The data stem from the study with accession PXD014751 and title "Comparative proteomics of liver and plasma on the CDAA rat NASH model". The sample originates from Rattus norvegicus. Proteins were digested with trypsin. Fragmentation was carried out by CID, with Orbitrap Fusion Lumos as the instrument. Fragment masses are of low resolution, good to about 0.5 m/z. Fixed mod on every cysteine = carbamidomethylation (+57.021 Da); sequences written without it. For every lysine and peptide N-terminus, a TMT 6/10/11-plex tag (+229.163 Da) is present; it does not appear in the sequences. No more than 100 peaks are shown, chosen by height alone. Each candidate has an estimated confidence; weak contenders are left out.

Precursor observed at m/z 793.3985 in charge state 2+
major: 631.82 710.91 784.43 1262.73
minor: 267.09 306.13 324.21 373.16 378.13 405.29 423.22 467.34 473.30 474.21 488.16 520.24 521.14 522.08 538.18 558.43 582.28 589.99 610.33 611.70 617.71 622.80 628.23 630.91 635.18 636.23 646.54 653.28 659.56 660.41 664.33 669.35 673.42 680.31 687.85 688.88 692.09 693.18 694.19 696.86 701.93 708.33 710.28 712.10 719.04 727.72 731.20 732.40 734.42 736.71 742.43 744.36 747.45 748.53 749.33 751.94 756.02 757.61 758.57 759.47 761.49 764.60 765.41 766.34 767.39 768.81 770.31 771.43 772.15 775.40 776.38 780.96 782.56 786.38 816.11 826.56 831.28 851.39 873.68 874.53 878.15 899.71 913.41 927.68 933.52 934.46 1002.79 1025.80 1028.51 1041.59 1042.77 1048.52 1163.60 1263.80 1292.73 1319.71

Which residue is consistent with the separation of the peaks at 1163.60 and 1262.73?
Gap 99.13: valine (V), residue mass 99.07.

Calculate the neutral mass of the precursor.
First m/z − 1.00728, then × 2: 1584.782 Da.

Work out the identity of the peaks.
y3 +GTF = 324.21; y6 +DDV = 653.28; b3 +SQL = 558.43; b4 +D = 673.42; b5 +L = 786.38; b6 +F = 933.52; b7 +D = 1048.52; b8 +D = 1163.60; b9 +V = 1262.73; b10 +G = 1319.71; y3-H2O = 306.13; precursor-H2O++ = 784.43; b6 M+1 = 934.46; b9 M+1 = 1263.80

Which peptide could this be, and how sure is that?
SQLDLFDDVGTF, probability 99%

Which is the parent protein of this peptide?
ADP-ribosylation factor GTPase-activating protein 2 (Arfgap2, Q3MID3), residues 339 to 350; it is shared, with other genes numbering 1.